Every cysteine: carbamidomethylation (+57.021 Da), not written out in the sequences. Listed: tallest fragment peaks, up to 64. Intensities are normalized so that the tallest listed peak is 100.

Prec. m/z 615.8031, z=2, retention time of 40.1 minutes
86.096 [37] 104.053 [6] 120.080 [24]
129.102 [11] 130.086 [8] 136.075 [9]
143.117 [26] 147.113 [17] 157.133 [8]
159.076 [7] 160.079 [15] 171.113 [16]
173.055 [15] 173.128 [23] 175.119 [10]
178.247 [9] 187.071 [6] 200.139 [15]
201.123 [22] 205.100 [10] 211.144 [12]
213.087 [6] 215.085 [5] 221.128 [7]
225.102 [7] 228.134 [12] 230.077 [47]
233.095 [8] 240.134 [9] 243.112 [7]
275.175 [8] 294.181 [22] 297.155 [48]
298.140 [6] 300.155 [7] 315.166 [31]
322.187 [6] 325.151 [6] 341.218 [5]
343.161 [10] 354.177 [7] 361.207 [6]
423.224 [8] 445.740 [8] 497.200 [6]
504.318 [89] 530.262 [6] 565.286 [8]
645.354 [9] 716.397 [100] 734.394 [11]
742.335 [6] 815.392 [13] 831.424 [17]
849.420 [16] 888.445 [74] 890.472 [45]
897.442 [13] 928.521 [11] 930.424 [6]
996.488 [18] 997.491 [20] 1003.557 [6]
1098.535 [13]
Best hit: GDGLGDPDPLFK
Certainty: firm, 99%
Close rivals: n/a
Molecular formula: C55H83N13O19
Calculated monoisotopic mass: 1229.5928 Da
Precursor mass error: -1.0 ppm
Share of listed intensity explained: 55%
Backbone bonds with an ion: 8 of 11
Neutral mass: 1229.592 Da
Residues the ladder does not order: G1-D2, P7-D8, P9-L10
Assignments: 86.096: L/I immonium; 120.080: F immonium; 129.102: y1-H2O; 130.086: y1-NH3; 143.117: internal GL-CO; 147.113: y1; 171.113: internal GL; 173.055: b2; 211.144: internal PL; 213.087: internal DP; 228.134: internal GLG; 230.077: b3; 294.181: y2; 315.166: a4; 325.151: b4-H2O; 343.161: b4; 423.224: internal PDPL; 497.200: b6-H2O; 504.318: y4; 716.397: y6; 831.424: y7; 888.445: y8

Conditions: The sample derives from Prevotella intermedia ATCC 25611 = DSM 20706. Prevotella intermedia was fractionated into membrane, soluble, detergent-extracted inner membrane and outer membrane vesicle samples to characterise its O-glycoproteome. Some membrane and vesicle samples were partially deglycosylated with trifluoromethanesulfonic acid. Proteins were separated by SDS-PAGE into 12 gel segments, digested and analysed by LC-MS/MS. Proteins were digested with trypsin. Run on Orbitrap Fusion Lumos.